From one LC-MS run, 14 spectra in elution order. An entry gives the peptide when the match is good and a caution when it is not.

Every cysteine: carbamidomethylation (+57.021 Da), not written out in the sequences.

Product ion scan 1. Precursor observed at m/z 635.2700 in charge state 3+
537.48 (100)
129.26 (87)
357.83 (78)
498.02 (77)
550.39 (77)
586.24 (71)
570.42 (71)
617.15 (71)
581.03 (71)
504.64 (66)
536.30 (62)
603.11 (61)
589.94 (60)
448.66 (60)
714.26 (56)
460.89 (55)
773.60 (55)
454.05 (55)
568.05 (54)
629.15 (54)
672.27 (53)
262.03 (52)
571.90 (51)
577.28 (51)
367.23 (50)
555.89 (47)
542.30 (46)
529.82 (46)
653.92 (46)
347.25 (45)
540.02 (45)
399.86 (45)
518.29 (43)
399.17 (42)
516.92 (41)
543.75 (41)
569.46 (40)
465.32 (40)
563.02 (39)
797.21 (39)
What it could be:
1. KTSQSS[+79.9663]PNVT[+79.9663]PSHMSR | 40%
2. KTS[+79.9663]QSSPNVT[+79.9663]PSHMSR | 15%
3. KT[+79.9663]SQSSPNVT[+79.9663]PSHMSR | 15%
4. KTSQS[+79.9663]SPNVT[+79.9663]PSHMSR | 15%
Annotation for the leading candidate:
537.48 (100) <unassigned>
129.26 (87) <unassigned>
357.83 (78) <unassigned>
498.02 (77) <y8^2+>
550.39 (77) <unassigned>
586.24 (71) <unassigned>
570.42 (71) <unassigned>
617.15 (71) <y5>
581.03 (71) <unassigned>
504.64 (66) <unassigned>
536.30 (62) <unassigned>
603.11 (61) <unassigned>
589.94 (60) <unassigned>
448.66 (60) <unassigned>
714.26 (56) <y6>
460.89 (55) <unassigned>
773.60 (55) <unassigned>
454.05 (55) <unassigned>
568.05 (54) <unassigned>
629.15 (54) <unassigned>
672.27 (53) <unassigned>
262.03 (52) <y2>
571.90 (51) <unassigned>
577.28 (51) <unassigned>
367.23 (50) <unassigned>
555.89 (47) <unassigned>
542.30 (46) <unassigned>
529.82 (46) <unassigned>
653.92 (46) <unassigned>
347.25 (45) <unassigned>
540.02 (45) <unassigned>
399.86 (45) <unassigned>
518.29 (43) <unassigned>
399.17 (42) <unassigned>
516.92 (41) <unassigned>
543.75 (41) <unassigned>
569.46 (40) <unassigned>
465.32 (40) <unassigned>
563.02 (39) <unassigned>
797.21 (39) <unassigned>

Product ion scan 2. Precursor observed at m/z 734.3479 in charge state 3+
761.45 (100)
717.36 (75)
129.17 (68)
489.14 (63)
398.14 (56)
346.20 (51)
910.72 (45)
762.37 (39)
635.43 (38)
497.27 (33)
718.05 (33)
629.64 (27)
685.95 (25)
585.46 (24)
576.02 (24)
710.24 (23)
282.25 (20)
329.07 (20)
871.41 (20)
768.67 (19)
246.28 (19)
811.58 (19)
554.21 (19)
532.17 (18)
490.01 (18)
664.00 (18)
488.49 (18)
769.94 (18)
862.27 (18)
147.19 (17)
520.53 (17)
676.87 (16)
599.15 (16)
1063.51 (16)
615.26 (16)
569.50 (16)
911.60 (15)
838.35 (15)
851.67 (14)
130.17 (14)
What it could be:
1. IST[+79.9663]PTSTPTTASSKPSSSGGNR | 65%
2. IS[+79.9663]TPTSTPTTASSKPSSSGGNR | 25%
Annotation for the leading candidate:
761.45 (100) <y8>
717.36 (75) <y15^2+>
129.17 (68) <unassigned>
489.14 (63) <y10^2+>
398.14 (56) <unassigned>
346.20 (51) <y3>
910.72 (45) <y19^2+>
762.37 (39) <y8 M+1>
635.43 (38) <unassigned>
497.27 (33) <unassigned>
718.05 (33) <unassigned>
629.64 (27) <unassigned>
685.95 (25) <unassigned>
585.46 (24) <unassigned>
576.02 (24) <unassigned>
710.24 (23) <unassigned>
282.25 (20) <unassigned>
329.07 (20) <unassigned>
871.41 (20) <y9-18>
768.67 (19) <unassigned>
246.28 (19) <unassigned>
811.58 (19) <y17^2+>
554.21 (19) <unassigned>
532.17 (18) <y11^2+>
490.01 (18) <unassigned>
664.00 (18) <unassigned>
488.49 (18) <unassigned>
769.94 (18) <unassigned>
862.27 (18) <y18^2+>
147.19 (17) <unassigned>
520.53 (17) <unassigned>
676.87 (16) <unassigned>
599.15 (16) <unassigned>
1063.51 (16) <y11>
615.26 (16) <unassigned>
569.50 (16) <unassigned>
911.60 (15) <unassigned>
838.35 (15) <unassigned>
851.67 (14) <unassigned>
130.17 (14) <unassigned>

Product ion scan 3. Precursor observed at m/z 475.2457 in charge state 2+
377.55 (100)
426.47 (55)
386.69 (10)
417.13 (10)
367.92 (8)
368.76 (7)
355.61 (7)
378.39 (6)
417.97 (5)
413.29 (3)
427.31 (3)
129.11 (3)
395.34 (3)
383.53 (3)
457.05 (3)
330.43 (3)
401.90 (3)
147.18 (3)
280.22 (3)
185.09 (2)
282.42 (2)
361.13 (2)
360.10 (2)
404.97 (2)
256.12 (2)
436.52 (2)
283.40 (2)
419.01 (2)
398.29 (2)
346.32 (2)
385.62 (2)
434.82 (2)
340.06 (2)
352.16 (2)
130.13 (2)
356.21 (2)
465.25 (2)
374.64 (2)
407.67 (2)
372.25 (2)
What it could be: none found

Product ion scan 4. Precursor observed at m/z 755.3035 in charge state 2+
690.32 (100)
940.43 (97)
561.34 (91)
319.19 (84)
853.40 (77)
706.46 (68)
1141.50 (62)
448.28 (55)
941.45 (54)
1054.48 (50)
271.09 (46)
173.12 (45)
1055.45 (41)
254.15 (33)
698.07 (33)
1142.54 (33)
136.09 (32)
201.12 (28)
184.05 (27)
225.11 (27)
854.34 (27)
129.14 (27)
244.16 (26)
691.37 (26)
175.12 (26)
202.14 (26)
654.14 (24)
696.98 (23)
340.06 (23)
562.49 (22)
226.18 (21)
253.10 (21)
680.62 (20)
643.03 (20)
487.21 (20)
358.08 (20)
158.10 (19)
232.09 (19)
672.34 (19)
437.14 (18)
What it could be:
1. SNS[+79.9663]SNSYELESGR | 60%
2. S[+79.9663]NSSNSYELESGR | 35%
Annotation for the leading candidate:
690.32 (100) <y6>
940.43 (97) <y8>
561.34 (91) <y5>
319.19 (84) <y3>
853.40 (77) <y7>
706.46 (68) <prec-98^2+>
1141.50 (62) <y10>
448.28 (55) <y4>
941.45 (54) <y8 M+1>
1054.48 (50) <y9>
271.09 (46) <b3-98>
173.12 (45) <unassigned>
1055.45 (41) <y9 M+1>
254.15 (33) <unassigned>
698.07 (33) <unassigned>
1142.54 (33) <y10 M+1>
136.09 (32) <immonium Y>
201.12 (28) <unassigned>
184.05 (27) <b2-18>
225.11 (27) <unassigned>
854.34 (27) <y7 M+1>
129.14 (27) <unassigned>
244.16 (26) <unassigned>
691.37 (26) <y6 M+1>
175.12 (26) <y1>
202.14 (26) <unassigned>
654.14 (24) <unassigned>
696.98 (23) <unassigned>
340.06 (23) <unassigned>
562.49 (22) <y5 M+1>
226.18 (21) <unassigned>
253.10 (21) <unassigned>
680.62 (20) <unassigned>
643.03 (20) <unassigned>
487.21 (20) <unassigned>
358.08 (20) <b4-98>
158.10 (19) <y1-17>
232.09 (19) <y2>
672.34 (19) <y6-18>
437.14 (18) <unassigned>

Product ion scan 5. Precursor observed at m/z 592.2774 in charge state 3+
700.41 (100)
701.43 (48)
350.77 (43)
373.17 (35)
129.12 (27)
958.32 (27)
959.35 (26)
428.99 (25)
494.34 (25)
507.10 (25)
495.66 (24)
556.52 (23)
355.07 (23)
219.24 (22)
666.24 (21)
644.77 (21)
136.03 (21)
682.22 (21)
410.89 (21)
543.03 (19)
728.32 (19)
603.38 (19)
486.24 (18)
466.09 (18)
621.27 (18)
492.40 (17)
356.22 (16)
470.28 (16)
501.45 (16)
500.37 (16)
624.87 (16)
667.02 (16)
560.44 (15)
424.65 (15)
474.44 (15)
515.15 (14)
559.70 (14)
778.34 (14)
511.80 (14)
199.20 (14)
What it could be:
1. RSS[+79.9663]SFTETVPTEPTR | 25%
2. RSSS[+79.9663]FTETVPTEPTR | 20%
3. RS[+79.9663]SSFTETVPTEPTR | 20%
4. RSSSFTET[+79.9663]VPTEPTR | 15%
Annotation for the leading candidate:
700.41 (100) <y6>
701.43 (48) <y6 M+1>
350.77 (43) <y6^2+>
373.17 (35) <y3>
129.12 (27) <a1>
958.32 (27) <b8-18>
959.35 (26) <unassigned>
428.99 (25) <unassigned>
494.34 (25) <unassigned>
507.10 (25) <unassigned>
495.66 (24) <unassigned>
556.52 (23) <unassigned>
355.07 (23) <y3-18>
219.24 (22) <unassigned>
666.24 (21) <unassigned>
644.77 (21) <unassigned>
136.03 (21) <unassigned>
682.22 (21) <unassigned>
410.89 (21) <unassigned>
543.03 (19) <unassigned>
728.32 (19) <b6-18>
603.38 (19) <y5>
486.24 (18) <unassigned>
466.09 (18) <unassigned>
621.27 (18) <unassigned>
492.40 (17) <unassigned>
356.22 (16) <unassigned>
470.28 (16) <unassigned>
501.45 (16) <unassigned>
500.37 (16) <unassigned>
624.87 (16) <unassigned>
667.02 (16) <unassigned>
560.44 (15) <unassigned>
424.65 (15) <unassigned>
474.44 (15) <unassigned>
515.15 (14) <y9^2+>
559.70 (14) <prec-98^3+>
778.34 (14) <unassigned>
511.80 (14) <unassigned>
199.20 (14) <unassigned>

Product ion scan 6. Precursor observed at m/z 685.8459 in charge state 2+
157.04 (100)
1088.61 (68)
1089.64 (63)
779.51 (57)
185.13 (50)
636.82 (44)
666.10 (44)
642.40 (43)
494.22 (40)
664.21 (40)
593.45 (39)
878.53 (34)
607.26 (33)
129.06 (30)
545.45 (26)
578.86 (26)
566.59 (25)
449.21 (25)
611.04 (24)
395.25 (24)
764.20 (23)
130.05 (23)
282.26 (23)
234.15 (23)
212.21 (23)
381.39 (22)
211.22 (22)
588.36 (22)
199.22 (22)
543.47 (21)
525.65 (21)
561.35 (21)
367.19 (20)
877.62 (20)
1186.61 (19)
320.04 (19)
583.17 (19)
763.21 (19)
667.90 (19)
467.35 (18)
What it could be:
1. SPPLVISES[+79.9663]PHK | 95%
Annotation:
157.04 (100) <a2>
1088.61 (68) <y10-98>
1089.64 (63) <unassigned>
779.51 (57) <y7-98>
185.13 (50) <b2>
636.82 (44) <prec-98^2+>
666.10 (44) <unassigned>
642.40 (43) <y11^2+>
494.22 (40) <b5>
664.21 (40) <unassigned>
593.45 (39) <y11-98^2+>
878.53 (34) <y8-98>
607.26 (33) <b6>
129.06 (30) <y1-18>
545.45 (26) <y9^2+>
578.86 (26) <unassigned>
566.59 (25) <unassigned>
449.21 (25) <unassigned>
611.04 (24) <unassigned>
395.25 (24) <b4>
764.20 (23) <y6>
130.05 (23) <unassigned>
282.26 (23) <b3>
234.15 (23) <unassigned>
212.21 (23) <unassigned>
381.39 (22) <y3>
211.22 (22) <unassigned>
588.36 (22) <unassigned>
199.22 (22) <unassigned>
543.47 (21) <unassigned>
525.65 (21) <unassigned>
561.35 (21) <unassigned>
367.19 (20) <a4>
877.62 (20) <y7>
1186.61 (19) <y10>
320.04 (19) <unassigned>
583.17 (19) <unassigned>
763.21 (19) <unassigned>
667.90 (19) <unassigned>
467.35 (18) <unassigned>

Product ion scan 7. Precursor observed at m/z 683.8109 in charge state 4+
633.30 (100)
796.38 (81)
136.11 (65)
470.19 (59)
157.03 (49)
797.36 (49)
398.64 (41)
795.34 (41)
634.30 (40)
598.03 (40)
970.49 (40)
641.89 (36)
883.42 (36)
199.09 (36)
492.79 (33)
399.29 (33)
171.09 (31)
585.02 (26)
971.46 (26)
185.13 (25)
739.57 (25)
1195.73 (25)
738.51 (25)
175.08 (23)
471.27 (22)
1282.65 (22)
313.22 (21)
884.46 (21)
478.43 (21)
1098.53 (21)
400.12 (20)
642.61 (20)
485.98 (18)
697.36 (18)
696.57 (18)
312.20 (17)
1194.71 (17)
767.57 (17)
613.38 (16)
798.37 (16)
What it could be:
1. LAPTNS[+79.9663]GGSGGKLDDPSGASSYYASHR | 35%
2. LAPTNSGGS[+79.9663]GGKLDDPSGASSYYASHR | 35%
3. LAPT[+79.9663]NSGGSGGKLDDPSGASSYYASHR | 25%
Annotation for the leading candidate:
633.30 (100) <y5>
796.38 (81) <y6>
136.11 (65) <immonium Y>
470.19 (59) <y4>
157.03 (49) <a2 or y1-18>
797.36 (49) <y6 M+1>
398.64 (41) <y6^2+>
795.34 (41) <unassigned>
634.30 (40) <y5 M+1>
598.03 (40) <unassigned>
970.49 (40) <y8>
641.89 (36) <y12^2+>
883.42 (36) <y7>
199.09 (36) <unassigned>
492.79 (33) <unassigned>
399.29 (33) <y3>
171.09 (31) <unassigned>
585.02 (26) <unassigned>
971.46 (26) <y8 M+1>
185.13 (25) <b2>
739.57 (25) <unassigned>
1195.73 (25) <unassigned>
738.51 (25) <unassigned>
175.08 (23) <y1>
471.27 (22) <y4 M+1>
1282.65 (22) <y12>
313.22 (21) <unassigned>
884.46 (21) <y7 M+1>
478.43 (21) <unassigned>
1098.53 (21) <y10>
400.12 (20) <unassigned>
642.61 (20) <unassigned>
485.98 (18) <y8^2+>
697.36 (18) <unassigned>
696.57 (18) <unassigned>
312.20 (17) <y2>
1194.71 (17) <unassigned>
767.57 (17) <unassigned>
613.38 (16) <unassigned>
798.37 (16) <unassigned>

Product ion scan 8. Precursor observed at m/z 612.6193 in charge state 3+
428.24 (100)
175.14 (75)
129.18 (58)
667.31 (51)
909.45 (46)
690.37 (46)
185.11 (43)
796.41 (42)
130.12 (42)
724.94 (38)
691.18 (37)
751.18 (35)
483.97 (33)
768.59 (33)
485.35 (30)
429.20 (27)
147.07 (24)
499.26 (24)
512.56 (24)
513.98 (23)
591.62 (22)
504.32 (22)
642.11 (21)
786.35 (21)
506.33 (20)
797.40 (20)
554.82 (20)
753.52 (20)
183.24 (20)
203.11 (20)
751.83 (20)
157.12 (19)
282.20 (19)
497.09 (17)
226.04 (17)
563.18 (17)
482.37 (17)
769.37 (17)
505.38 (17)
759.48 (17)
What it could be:
1. MASS[+79.9663]PTGSKLEYSLER | 90%
2. MAS[+79.9663]SPTGSKLEYSLER | 5%
Annotation for the leading candidate:
428.24 (100) <y11^3+>
175.14 (75) <y1>
129.18 (58) <unassigned>
667.31 (51) <y5>
909.45 (46) <y7>
690.37 (46) <y12^2+>
185.11 (43) <b2-18>
796.41 (42) <y6>
130.12 (42) <unassigned>
724.94 (38) <y13-98^2+>
691.18 (37) <unassigned>
751.18 (35) <unassigned>
483.97 (33) <unassigned>
768.59 (33) <y14-98^2+>
485.35 (30) <unassigned>
429.20 (27) <unassigned>
147.07 (24) <unassigned>
499.26 (24) <unassigned>
512.56 (24) <unassigned>
513.98 (23) <unassigned>
591.62 (22) <y10^2+>
504.32 (22) <y4>
642.11 (21) <y11^2+>
786.35 (21) <unassigned>
506.33 (20) <unassigned>
797.40 (20) <y6 M+1>
554.82 (20) <unassigned>
753.52 (20) <unassigned>
183.24 (20) <unassigned>
203.11 (20) <b2>
751.83 (20) <unassigned>
157.12 (19) <y1-18>
282.20 (19) <unassigned>
497.09 (17) <unassigned>
226.04 (17) <unassigned>
563.18 (17) <y9^2+ or y15-18^3+>
482.37 (17) <unassigned>
769.37 (17) <unassigned>
505.38 (17) <unassigned>
759.48 (17) <unassigned>

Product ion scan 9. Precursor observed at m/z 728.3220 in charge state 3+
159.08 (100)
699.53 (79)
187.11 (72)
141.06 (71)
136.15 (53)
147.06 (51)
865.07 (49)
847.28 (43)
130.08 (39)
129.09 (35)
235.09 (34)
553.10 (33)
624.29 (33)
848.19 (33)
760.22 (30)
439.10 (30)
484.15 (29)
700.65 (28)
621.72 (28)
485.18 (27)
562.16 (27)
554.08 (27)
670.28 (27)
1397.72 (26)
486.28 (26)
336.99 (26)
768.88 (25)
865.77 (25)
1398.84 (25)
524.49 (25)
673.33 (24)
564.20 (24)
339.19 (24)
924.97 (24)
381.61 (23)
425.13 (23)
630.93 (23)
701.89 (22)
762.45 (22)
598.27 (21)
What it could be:
1. GEST[+79.9663]PPHPPENLSSSFYEK | 75%
2. GES[+79.9663]TPPHPPENLSSSFYEK | 15%
Annotation for the leading candidate:
159.08 (100) <a2>
699.53 (79) <y12^2+>
187.11 (72) <b2>
141.06 (71) <unassigned>
136.15 (53) <immonium Y>
147.06 (51) <y1>
865.07 (49) <y15^2+>
847.28 (43) <y7>
130.08 (39) <unassigned>
129.09 (35) <y1-18>
235.09 (34) <unassigned>
553.10 (33) <unassigned>
624.29 (33) <unassigned>
848.19 (33) <unassigned>
760.22 (30) <y6>
439.10 (30) <y3>
484.15 (29) <unassigned>
700.65 (28) <unassigned>
621.72 (28) <unassigned>
485.18 (27) <unassigned>
562.16 (27) <unassigned>
554.08 (27) <unassigned>
670.28 (27) <unassigned>
1397.72 (26) <y12>
486.28 (26) <unassigned>
336.99 (26) <y5^2+>
768.88 (25) <unassigned>
865.77 (25) <unassigned>
1398.84 (25) <y12 M+1>
524.49 (25) <unassigned>
673.33 (24) <y5>
564.20 (24) <unassigned>
339.19 (24) <unassigned>
924.97 (24) <unassigned>
381.61 (23) <unassigned>
425.13 (23) <unassigned>
630.93 (23) <unassigned>
701.89 (22) <unassigned>
762.45 (22) <unassigned>
598.27 (21) <unassigned>

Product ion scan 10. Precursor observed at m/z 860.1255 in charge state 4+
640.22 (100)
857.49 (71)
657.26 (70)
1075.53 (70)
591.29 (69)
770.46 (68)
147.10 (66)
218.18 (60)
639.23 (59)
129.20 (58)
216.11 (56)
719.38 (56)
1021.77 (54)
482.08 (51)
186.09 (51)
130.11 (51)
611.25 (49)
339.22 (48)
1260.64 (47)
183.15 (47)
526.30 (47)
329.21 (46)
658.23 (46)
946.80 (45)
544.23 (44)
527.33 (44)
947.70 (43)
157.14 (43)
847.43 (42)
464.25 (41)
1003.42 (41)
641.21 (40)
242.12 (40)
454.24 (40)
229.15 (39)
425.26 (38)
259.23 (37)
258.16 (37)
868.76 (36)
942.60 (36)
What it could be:
1. TNAEGAIIVEEES[+79.9663]DGEPLQDGQNNQQDEEAK | 90%
Annotation:
640.22 (100) <unassigned>
857.49 (71) <y15^2+>
657.26 (70) <b7>
1075.53 (70) <y9>
591.29 (69) <y5>
770.46 (68) <b8>
147.10 (66) <y1>
218.18 (60) <y2>
639.23 (59) <unassigned>
129.20 (58) <unassigned>
216.11 (56) <b2>
719.38 (56) <y6>
1021.77 (54) <unassigned>
482.08 (51) <unassigned>
186.09 (51) <unassigned>
130.11 (51) <unassigned>
611.25 (49) <unassigned>
339.22 (48) <unassigned>
1260.64 (47) <y11>
183.15 (47) <unassigned>
526.30 (47) <unassigned>
329.21 (46) <unassigned>
658.23 (46) <unassigned>
946.80 (45) <unassigned>
544.23 (44) <b6>
527.33 (44) <unassigned>
947.70 (43) <unassigned>
157.14 (43) <unassigned>
847.43 (42) <y7>
464.25 (41) <unassigned>
1003.42 (41) <unassigned>
641.21 (40) <unassigned>
242.12 (40) <unassigned>
454.24 (40) <unassigned>
229.15 (39) <unassigned>
425.26 (38) <unassigned>
259.23 (37) <a3>
258.16 (37) <unassigned>
868.76 (36) <unassigned>
942.60 (36) <unassigned>

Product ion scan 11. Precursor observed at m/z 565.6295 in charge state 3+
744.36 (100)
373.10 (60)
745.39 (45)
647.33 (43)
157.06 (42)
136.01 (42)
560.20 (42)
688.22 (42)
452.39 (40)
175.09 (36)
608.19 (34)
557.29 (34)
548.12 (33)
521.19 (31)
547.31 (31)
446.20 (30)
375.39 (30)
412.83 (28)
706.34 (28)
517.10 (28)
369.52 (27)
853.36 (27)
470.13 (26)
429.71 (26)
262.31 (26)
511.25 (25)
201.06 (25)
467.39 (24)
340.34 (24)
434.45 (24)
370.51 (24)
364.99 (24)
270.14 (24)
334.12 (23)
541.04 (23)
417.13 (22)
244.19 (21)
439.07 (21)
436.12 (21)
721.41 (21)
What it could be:
1. RLSISS[+79.9663]LNPSNALSR | 75%
2. RLSIS[+79.9663]SLNPSNALSR | 15%
3. RLS[+79.9663]ISSLNPSNALSR | 10%
Annotation for the leading candidate:
744.36 (100) <y7>
373.10 (60) <y7^2+>
745.39 (45) <y7 M+1>
647.33 (43) <y6>
157.06 (42) <y1-18>
136.01 (42) <unassigned>
560.20 (42) <y5>
688.22 (42) <unassigned>
452.39 (40) <unassigned>
175.09 (36) <y1>
608.19 (34) <unassigned>
557.29 (34) <b5>
548.12 (33) <unassigned>
521.19 (31) <unassigned>
547.31 (31) <unassigned>
446.20 (30) <y4>
375.39 (30) <y3>
412.83 (28) <unassigned>
706.34 (28) <b6-18>
517.10 (28) <unassigned>
369.52 (27) <unassigned>
853.36 (27) <b8-98>
470.13 (26) <b4>
429.71 (26) <y8^2+>
262.31 (26) <unassigned>
511.25 (25) <unassigned>
201.06 (25) <unassigned>
467.39 (24) <b8-18^2+>
340.34 (24) <unassigned>
434.45 (24) <unassigned>
370.51 (24) <unassigned>
364.99 (24) <unassigned>
270.14 (24) <b2>
334.12 (23) <unassigned>
541.04 (23) <unassigned>
417.13 (22) <unassigned>
244.19 (21) <y2-18>
439.07 (21) <unassigned>
436.12 (21) <unassigned>
721.41 (21) <unassigned>

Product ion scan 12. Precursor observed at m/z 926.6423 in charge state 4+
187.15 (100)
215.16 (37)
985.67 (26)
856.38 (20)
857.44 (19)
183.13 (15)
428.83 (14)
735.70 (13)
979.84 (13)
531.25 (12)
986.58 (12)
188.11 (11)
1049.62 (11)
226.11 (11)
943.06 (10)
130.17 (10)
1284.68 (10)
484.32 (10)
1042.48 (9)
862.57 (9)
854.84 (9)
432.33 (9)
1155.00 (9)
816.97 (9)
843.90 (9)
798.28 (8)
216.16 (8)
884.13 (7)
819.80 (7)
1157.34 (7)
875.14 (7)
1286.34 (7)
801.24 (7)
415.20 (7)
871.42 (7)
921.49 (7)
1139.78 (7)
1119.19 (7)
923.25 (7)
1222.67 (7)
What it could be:
1. TLEPIPKEENAEEDDES[+79.9663]EWS[+79.9663]DDEPEVVREK | 85%
Annotation:
187.15 (100) <a2>
215.16 (37) <b2>
985.67 (26) <y8>
856.38 (20) <y7 or b15^2+>
857.44 (19) <unassigned>
183.13 (15) <unassigned>
428.83 (14) <y7^2+>
735.70 (13) <unassigned>
979.84 (13) <unassigned>
531.25 (12) <y4>
986.58 (12) <y8 M+1>
188.11 (11) <unassigned>
1049.62 (11) <unassigned>
226.11 (11) <unassigned>
943.06 (10) <unassigned>
130.17 (10) <y1-17>
1284.68 (10) <y11-98>
484.32 (10) <unassigned>
1042.48 (9) <unassigned>
862.57 (9) <unassigned>
854.84 (9) <unassigned>
432.33 (9) <y3>
1155.00 (9) <unassigned>
816.97 (9) <unassigned>
843.90 (9) <unassigned>
798.28 (8) <b14^2+>
216.16 (8) <unassigned>
884.13 (7) <unassigned>
819.80 (7) <unassigned>
1157.34 (7) <unassigned>
875.14 (7) <unassigned>
1286.34 (7) <unassigned>
801.24 (7) <unassigned>
415.20 (7) <y3-17>
871.42 (7) <unassigned>
921.49 (7) <unassigned>
1139.78 (7) <unassigned>
1119.19 (7) <unassigned>
923.25 (7) <unassigned>
1222.67 (7) <b11>

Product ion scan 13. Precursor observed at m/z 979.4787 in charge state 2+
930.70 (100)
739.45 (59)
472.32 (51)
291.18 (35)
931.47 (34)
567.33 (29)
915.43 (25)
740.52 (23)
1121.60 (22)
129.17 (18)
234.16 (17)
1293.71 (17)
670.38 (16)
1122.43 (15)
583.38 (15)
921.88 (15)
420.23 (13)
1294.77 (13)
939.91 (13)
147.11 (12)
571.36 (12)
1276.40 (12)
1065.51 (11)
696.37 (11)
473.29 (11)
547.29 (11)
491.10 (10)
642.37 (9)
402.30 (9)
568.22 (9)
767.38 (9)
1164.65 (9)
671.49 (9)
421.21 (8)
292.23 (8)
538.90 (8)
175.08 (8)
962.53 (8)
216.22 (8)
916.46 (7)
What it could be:
1. RSLDVVS[+79.9663]PGSLAEFEGSK | 98%
Annotation:
930.70 (100) <prec-98^2+>
739.45 (59) <b7-98>
472.32 (51) <b4>
291.18 (35) <y3>
931.47 (34) <unassigned>
567.33 (29) <y5>
915.43 (25) <unassigned>
740.52 (23) <b7-98 M+1>
1121.60 (22) <y11>
129.17 (18) <a1 or y1-18>
234.16 (17) <y2>
1293.71 (17) <b13-98>
670.38 (16) <b6>
1122.43 (15) <y11 M+1>
583.38 (15) <unassigned>
921.88 (15) <unassigned>
420.23 (13) <y4>
1294.77 (13) <b13-98 M+1>
939.91 (13) <unassigned>
147.11 (12) <y1>
571.36 (12) <b5>
1276.40 (12) <unassigned>
1065.51 (11) <unassigned>
696.37 (11) <y6>
473.29 (11) <b4 M+1>
547.29 (11) <b11-98^2+>
491.10 (10) <unassigned>
642.37 (9) <a6>
402.30 (9) <y4-18>
568.22 (9) <y5 M+1>
767.38 (9) <y7>
1164.65 (9) <b12-98>
671.49 (9) <b6 M+1>
421.21 (8) <unassigned>
292.23 (8) <unassigned>
538.90 (8) <unassigned>
175.08 (8) <unassigned>
962.53 (8) <unassigned>
216.22 (8) <unassigned>
916.46 (7) <unassigned>

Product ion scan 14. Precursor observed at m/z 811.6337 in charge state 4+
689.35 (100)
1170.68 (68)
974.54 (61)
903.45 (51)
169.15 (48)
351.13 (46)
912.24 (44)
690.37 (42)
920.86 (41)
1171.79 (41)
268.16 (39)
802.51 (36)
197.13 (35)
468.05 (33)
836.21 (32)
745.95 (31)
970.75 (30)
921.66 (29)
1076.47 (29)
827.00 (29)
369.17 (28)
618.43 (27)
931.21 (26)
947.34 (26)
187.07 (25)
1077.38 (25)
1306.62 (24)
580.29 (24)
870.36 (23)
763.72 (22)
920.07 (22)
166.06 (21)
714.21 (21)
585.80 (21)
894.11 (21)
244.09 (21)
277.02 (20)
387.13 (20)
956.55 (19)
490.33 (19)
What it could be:
1. KGSGEDDEEETETT[+79.9663]PTSTVPVATIAQETLK | 45%
2. KGSGEDDEEETETTPTS[+79.9663]TVPVATIAQETLK | 15%
3. KGSGEDDEEETETTPT[+79.9663]STVPVATIAQETLK | 10%
4. KGSGEDDEEET[+79.9663]ETTPTSTVPVATIAQETLK | 10%
Annotation for the leading candidate:
689.35 (100) <y6>
1170.68 (68) <y11>
974.54 (61) <y9>
903.45 (51) <y8>
169.15 (48) <unassigned>
351.13 (46) <unassigned>
912.24 (44) <unassigned>
690.37 (42) <y6 M+1>
920.86 (41) <unassigned>
1171.79 (41) <y11 M+1>
268.16 (39) <unassigned>
802.51 (36) <y7>
197.13 (35) <unassigned>
468.05 (33) <unassigned>
836.21 (32) <unassigned>
745.95 (31) <b14-98^2+>
970.75 (30) <unassigned>
921.66 (29) <unassigned>
1076.47 (29) <b10>
827.00 (29) <unassigned>
369.17 (28) <unassigned>
618.43 (27) <y5>
931.21 (26) <unassigned>
947.34 (26) <b9>
187.07 (25) <unassigned>
1077.38 (25) <b10 M+1>
1306.62 (24) <b12>
580.29 (24) <unassigned>
870.36 (23) <unassigned>
763.72 (22) <unassigned>
920.07 (22) <unassigned>
166.06 (21) <b4^2+>
714.21 (21) <unassigned>
585.80 (21) <y11^2+>
894.11 (21) <b16^2+>
244.09 (21) <unassigned>
277.02 (20) <unassigned>
387.13 (20) <unassigned>
956.55 (19) <y9-18>
490.33 (19) <y4>

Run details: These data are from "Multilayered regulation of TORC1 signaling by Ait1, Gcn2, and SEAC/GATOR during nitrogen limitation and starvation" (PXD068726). Material from Saccharomyces cerevisiae was analysed. The study examines how the TORC1 regulators Ait1, Gcn2 and SEAC/GATOR tune TORC1 signalling in budding yeast as cells shift from glutamine to proline medium and then to complete nitrogen starvation. Phosphoproteomics, with total protein measured from the enrichment flow-through, is compared across mutant strains and nitrogen conditions. The protease used was trypsin. The instrument was Orbitrap Fusion Lumos. Fragments were measured at unit resolution, so match them within 0.5 m/z.